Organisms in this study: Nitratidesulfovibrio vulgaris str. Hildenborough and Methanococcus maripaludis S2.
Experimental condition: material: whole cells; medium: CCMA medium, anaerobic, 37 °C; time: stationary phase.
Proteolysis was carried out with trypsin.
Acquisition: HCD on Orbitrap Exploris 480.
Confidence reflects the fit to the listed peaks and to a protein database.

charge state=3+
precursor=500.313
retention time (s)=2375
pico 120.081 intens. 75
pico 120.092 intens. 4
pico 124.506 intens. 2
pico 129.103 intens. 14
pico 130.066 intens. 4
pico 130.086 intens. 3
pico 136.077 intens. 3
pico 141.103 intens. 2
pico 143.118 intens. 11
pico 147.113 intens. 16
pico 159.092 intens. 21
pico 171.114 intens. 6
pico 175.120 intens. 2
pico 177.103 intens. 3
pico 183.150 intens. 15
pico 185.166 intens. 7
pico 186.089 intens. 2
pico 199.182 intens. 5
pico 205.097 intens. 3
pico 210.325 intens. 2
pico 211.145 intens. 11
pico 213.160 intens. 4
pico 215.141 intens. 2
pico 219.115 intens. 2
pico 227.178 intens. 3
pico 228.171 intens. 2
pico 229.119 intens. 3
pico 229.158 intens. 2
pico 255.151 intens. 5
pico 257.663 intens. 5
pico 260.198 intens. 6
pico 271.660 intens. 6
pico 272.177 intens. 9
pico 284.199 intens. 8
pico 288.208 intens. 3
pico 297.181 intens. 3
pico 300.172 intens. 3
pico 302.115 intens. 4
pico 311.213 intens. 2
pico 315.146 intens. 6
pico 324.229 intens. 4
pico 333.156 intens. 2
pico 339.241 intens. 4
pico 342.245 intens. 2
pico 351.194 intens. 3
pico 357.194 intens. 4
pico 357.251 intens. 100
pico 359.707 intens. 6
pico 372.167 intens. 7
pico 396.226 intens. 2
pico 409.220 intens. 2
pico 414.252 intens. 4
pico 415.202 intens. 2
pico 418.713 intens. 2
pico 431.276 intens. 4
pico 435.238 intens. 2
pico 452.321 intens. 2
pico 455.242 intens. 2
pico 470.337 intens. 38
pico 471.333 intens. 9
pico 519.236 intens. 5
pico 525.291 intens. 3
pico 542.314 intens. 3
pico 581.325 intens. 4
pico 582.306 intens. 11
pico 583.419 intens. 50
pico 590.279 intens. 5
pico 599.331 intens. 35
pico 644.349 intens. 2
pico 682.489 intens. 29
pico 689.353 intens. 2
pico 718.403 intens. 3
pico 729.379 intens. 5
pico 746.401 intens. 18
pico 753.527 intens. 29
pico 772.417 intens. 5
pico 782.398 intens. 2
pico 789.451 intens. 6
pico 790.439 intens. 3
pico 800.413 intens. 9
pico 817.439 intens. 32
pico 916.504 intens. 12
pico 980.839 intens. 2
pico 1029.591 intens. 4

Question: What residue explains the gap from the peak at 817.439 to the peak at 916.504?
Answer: Gap of 99.065 observed, consistent with residue mass 99.068 for valine (V).

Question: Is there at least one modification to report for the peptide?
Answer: No reportable modification.

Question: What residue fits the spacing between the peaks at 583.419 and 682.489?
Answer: Here the gap is 99.070, a match for valine (V) with its residue mass of 99.068.

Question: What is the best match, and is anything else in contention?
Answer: KVWQGFAVLLPLK
How sure: 99%
Alternatives: n/a

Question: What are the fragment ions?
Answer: [(147.113, "y1"), (260.198, "y2"), (357.251, "y3"), (470.337, "y4"), (583.419, "y5"), (682.489, "y6"), (753.527, "y7"), (228.171, "b2"), (414.252, "b3"), (542.314, "b4"), (271.660, "b4^2"), (599.331, "b5"), (300.172, "b5^2"), (746.401, "b6"), (817.439, "b7"), (409.220, "b7^2"), (916.504, "b8"), (1029.591, "b9"), (129.103, "y1-H2O"), (130.086, "y1-NH3"), (339.241, "y3-H2O"), (211.145, "b2-NH3"), (581.325, "b5-H2O"), (582.306, "b5-NH3"), (729.379, "b6-NH3"), (800.413, "b7-NH3"), (718.403, "a6"), (143.118, "internal-AV-CO"), (171.114, "internal-AV"), (177.103, "internal-GF-CO"), (185.166, "internal-VL-CO"), (186.089, "internal-QG"), (199.182, "internal-LL-CO"), (205.097, "internal-GF"), (213.160, "internal-VL"), (219.115, "internal-FA"), (227.178, "internal-LL"), (284.199, "internal-AVL"), (315.146, "internal-WQ"), (324.229, "internal-LLP"), (333.156, "internal-QGF"), (372.167, "internal-WQG"), (519.236, "internal-WQGF"), (120.081, "imm(F)"), (159.092, "imm(W)")]